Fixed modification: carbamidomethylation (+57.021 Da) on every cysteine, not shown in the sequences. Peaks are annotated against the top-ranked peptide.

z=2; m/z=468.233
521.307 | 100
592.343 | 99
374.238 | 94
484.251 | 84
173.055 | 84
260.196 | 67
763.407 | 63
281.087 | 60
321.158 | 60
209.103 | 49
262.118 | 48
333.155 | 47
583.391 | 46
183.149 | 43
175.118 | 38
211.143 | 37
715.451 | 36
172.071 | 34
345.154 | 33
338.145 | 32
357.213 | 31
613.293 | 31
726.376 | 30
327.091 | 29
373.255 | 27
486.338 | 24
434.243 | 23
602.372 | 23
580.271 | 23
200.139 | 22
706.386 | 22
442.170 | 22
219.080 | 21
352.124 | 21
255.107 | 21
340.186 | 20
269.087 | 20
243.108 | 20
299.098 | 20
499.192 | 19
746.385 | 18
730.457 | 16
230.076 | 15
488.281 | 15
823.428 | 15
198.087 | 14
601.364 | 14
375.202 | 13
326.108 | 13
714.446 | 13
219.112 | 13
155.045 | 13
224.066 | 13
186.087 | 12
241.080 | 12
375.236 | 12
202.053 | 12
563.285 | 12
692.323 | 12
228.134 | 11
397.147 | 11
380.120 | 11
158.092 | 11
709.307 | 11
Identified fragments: 260.20 y2; 374.24 y3; 521.31 y4; 592.34 y5; 706.39 y6; 763.41 y7; 173.06 b2; 230.08 b3; 357.21 y3-NH3; 746.39 y7-NH3; 155.05 b2-H2O; 326.11 b4-H2O; 327.09 b4-NH3; 397.15 b5-H2O; 243.11 internal GNA; 333.16 internal NAF; 375.20 internal FNL
Call: GDGNAFNLK, high, 99%
Modified residues: none; Chemical formula: C40H62N12O14; Cleavages seen: 6 of 8; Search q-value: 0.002; Measured neutral mass: 934.451 Da

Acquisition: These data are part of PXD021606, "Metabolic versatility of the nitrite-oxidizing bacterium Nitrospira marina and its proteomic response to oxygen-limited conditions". The sample was taken from Nitrospira marina Nb-295. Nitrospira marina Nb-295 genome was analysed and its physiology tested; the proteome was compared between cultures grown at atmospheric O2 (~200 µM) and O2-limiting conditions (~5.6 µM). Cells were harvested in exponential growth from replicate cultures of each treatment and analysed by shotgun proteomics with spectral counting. Sample details: strain: Nb-295; material: cells. The proteins were cleaved with trypsin. Run on Q Exactive.